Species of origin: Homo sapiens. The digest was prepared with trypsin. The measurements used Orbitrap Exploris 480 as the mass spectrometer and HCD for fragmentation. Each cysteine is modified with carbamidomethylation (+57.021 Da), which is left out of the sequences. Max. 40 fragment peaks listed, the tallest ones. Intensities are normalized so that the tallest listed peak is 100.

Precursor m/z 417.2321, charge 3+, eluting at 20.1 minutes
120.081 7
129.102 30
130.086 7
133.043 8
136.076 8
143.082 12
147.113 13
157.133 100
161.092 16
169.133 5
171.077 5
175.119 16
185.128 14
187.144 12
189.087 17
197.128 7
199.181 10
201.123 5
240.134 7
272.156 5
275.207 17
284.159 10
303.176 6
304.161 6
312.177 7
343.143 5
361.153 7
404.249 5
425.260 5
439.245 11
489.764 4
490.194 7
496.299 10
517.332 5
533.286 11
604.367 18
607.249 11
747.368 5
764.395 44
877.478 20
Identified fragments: 129.102 y1-H2O, 130.086 y1-NH3, 133.043 immonium C(cam), 147.113 y1, 157.133 a2, 161.092 internal ST-CO, 171.077 internal ST-H2O, 185.128 b2, 189.087 internal ST, 201.123 internal IS, 272.156 b3, 275.207 y2, 343.143 internal ICS-H2O, 361.153 internal ICS, 404.249 y3, 439.245 y7 2+, 489.764 y8 2+, 490.194 internal CSLE, 517.332 y4, 533.286 y9 2+, 604.367 y5, 747.368 y6-NH3, 764.395 y6, 877.478 y7
Sequence: AISTICSLEKK
Posterior probability: 99%
Could also be: none found
Precursor mass error: -0.2 ppm | Cleavages seen: 9 of 10 | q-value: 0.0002 | From protein: Anaphase-promoting complex subunit 7 (ANAPC7, Q9UJX3) | Position in protein: 220-230 | Species: Homo sapiens | Neutral mass: 1248.674 Da